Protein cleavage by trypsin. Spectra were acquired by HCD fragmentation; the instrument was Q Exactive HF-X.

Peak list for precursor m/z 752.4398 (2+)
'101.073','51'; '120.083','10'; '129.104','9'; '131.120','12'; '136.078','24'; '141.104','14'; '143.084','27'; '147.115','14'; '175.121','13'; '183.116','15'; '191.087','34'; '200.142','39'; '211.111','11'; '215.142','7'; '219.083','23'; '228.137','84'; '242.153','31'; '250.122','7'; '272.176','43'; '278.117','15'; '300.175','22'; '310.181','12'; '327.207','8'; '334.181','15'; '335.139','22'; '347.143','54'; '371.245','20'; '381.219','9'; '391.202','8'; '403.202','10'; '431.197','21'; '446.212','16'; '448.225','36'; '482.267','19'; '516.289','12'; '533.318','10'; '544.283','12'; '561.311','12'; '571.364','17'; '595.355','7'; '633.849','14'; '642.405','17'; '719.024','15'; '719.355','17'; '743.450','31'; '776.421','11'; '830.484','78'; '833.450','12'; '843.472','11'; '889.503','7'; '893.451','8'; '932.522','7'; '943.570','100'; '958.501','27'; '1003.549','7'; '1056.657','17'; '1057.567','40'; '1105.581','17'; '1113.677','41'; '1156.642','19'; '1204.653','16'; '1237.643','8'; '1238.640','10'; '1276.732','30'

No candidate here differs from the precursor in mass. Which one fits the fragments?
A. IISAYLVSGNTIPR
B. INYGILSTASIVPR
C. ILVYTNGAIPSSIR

INYGILSTASIVPR (B). Matched b and y ions: 3 for A, 15 for B and 2 for C.

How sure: 0.99
Peaks accounted for: 175.121 y1; 272.176 y2; 371.245 y3; 571.364 y5; 642.405 y6; 743.450 y7; 830.484 y8; 943.570 y9; 1056.657 y10; 1113.677 y11; 1276.732 y12; 228.137 b2; 391.202 b3; 448.225 b4; 561.311 b5; 211.111 b2-NH3; 431.197 b4-NH3; 544.283 b5-NH3; 200.142 a2; 533.318 a5; 250.122 internal-NY-CO; 278.117 internal-NY; 334.181 internal-YGI; 335.139 internal-NYG; 136.078 Imm-Y
Looks chimeric with: NLSDAAVSTVEIER, 2+, precursor 752.39. Ions: 833.450 y7; 932.522 y8; 958.501 b10; 1003.549 y9